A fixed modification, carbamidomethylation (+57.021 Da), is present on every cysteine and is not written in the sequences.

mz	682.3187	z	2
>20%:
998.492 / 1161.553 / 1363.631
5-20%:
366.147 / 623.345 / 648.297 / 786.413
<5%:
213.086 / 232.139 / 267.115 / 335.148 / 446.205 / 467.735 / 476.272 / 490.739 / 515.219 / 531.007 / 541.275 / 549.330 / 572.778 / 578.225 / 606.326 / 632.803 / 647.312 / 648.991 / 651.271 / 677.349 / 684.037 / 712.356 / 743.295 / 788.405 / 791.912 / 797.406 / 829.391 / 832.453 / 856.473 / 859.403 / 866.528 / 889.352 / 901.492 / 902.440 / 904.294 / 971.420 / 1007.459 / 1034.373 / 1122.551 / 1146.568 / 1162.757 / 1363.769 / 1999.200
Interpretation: AMYPDYFSK(+86.04)R
How sure: possible
Close rivals: none in contention
Observed mass: 1362.623 Da
Fragment assignments:
mz,ion
998.492,y_7
1161.553,y_8
1363.631,parent
623.345,y_4
366.147,b_3
786.413,y_5
490.739,y_7-H2O²⁺
606.326,y_4-NH3
578.225,b_5
213.086,internal-PD

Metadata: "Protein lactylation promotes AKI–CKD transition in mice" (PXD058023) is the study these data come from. Sample from Mus musculus. Proteolytic enzyme: trypsin. Acquisition was done on timsTOF Pro. Fragments with a clear isotope pattern were recalculated as singly charged ions.